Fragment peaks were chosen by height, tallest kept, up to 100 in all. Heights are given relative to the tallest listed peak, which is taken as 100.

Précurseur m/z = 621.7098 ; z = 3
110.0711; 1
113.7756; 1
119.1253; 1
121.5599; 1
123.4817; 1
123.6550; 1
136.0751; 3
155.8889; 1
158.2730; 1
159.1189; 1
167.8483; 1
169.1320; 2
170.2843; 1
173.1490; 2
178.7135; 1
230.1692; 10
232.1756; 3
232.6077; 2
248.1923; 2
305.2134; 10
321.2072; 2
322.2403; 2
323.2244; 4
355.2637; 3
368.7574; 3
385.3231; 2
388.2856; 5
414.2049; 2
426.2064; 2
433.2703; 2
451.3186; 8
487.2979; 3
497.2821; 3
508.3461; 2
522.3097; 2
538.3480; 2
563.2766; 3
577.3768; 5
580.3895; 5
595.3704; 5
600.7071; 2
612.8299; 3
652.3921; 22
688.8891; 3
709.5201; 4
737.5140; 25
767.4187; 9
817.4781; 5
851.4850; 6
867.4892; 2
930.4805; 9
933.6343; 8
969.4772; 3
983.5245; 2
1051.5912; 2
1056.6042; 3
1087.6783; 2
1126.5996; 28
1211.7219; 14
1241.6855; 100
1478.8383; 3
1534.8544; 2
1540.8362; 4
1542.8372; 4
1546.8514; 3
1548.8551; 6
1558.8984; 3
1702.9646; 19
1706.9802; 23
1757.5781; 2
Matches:
1. (tmtpro)-K(tmtpro)PVYDGGSK(tmtpro), probability 0.99
Modified residues: a TMTpro tag on the N-terminus, a TMTpro tag on K1 and a TMTpro tag on K9
Formula: C66[13C]21H142N14[15N]6O23
Calculated mass: 1862.1083 Da
Mass error: -0.4 ppm
Explained intensity: 34%
Backbone bonds with an ion: 7 of 8
Peak labels:
immonium Y	136.0751
intact tag	305.2134
y(1)	451.3186
y(2)	538.3480
y(3)	595.3704
y(4)	652.3921
a(1)	709.5201
b(1)	737.5140
y(5)	767.4187
y(6)	930.4805
b(3)	933.6343
y(8)	1126.5996
b(5)	1211.7219

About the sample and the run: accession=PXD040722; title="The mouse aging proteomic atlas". Source species: Mus musculus. Sample conditions: strain: C57BL/6J; genotype: wild type; mixed in run: ages 6, 15, 24 and 30 months. Digested with trypsin. Analysis was carried out on Orbitrap Fusion Lumos.